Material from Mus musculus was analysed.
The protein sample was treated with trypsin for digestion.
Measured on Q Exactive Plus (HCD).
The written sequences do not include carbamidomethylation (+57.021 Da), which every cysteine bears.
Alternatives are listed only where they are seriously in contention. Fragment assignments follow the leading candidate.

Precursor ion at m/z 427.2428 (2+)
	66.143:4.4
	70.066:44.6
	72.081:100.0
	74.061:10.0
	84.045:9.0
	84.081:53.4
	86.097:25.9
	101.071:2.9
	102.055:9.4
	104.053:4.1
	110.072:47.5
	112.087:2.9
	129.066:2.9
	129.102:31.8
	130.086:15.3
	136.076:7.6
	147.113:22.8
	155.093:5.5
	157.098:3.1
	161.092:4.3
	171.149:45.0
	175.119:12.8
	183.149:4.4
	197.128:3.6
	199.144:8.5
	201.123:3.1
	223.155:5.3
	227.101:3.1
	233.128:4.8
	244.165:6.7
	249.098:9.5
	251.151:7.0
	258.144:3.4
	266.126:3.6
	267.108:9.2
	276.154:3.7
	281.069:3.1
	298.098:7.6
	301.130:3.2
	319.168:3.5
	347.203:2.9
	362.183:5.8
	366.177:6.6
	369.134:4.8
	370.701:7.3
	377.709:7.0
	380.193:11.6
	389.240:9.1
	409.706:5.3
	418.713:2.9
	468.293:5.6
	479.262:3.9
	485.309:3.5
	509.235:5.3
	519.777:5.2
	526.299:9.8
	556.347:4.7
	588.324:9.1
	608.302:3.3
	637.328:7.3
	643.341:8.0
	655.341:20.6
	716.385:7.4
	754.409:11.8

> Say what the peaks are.
imm(V) (72.081), imm(E-H2O) (84.045), imm(K-NH3) (84.081), imm(L/I) (86.097), imm(E) (102.055), imm(H) (110.072), y1-H2O (129.102), y1-NH3 (130.086), y1 (147.113), a2 (171.149), b2 (199.144), HL-CO internal (223.155), b4++ (233.128), EH-H2O internal (249.098), HL internal (251.151), y2-H2O (258.144), EH internal (267.108), y2 (276.154), y5-H2O++ (319.168), EHL-H2O internal (362.183), VEH internal (366.177), y6++ (377.709), EHL internal (380.193), y3 (389.240), VEHL internal (479.262), EHLE internal (509.235), y4 (526.299), y5-H2O (637.328), y5 (655.341), y6 (754.409)

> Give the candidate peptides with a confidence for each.
VVEHLEK 99%

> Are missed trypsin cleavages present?
No.

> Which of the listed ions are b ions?
b2 and b4.

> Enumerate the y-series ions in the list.
y1, y2, y3, y4, y5 and y6.

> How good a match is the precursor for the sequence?
Using the theoretical m/z of 427.2425, one obtains an error of +0.6 ppm.